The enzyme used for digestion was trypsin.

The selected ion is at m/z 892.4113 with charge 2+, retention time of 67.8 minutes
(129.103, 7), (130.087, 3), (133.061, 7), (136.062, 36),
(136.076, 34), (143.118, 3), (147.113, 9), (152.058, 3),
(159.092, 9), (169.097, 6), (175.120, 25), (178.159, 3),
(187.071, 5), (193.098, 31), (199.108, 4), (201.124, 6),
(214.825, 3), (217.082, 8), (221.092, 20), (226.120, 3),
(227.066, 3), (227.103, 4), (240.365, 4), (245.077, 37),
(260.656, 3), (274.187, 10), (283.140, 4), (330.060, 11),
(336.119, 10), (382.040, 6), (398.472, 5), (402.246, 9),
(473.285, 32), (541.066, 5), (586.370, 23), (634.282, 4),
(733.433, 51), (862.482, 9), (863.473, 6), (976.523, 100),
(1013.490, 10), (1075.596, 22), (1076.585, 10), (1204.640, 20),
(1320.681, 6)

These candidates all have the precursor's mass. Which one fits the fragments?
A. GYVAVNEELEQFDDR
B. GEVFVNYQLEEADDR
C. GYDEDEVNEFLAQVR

GYDEDEVNEFLAQVR, candidate C. b and y ions matched: 2 for A, 2 for B and 12 for C.

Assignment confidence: almost certain
Fragment annotation: 136.076: immonium Y; 175.120: y1; 193.098: a2; 217.082: int DE-CO; 221.092: b2; 227.066: int DE-H2O; 245.077: int DE; 274.187: y2; 336.119: b3; 402.246: y3; 473.285: y4; 586.370: y5; 733.433: y6; 862.482: y7; 976.523: y8; 1075.596: y9; 1204.640: y10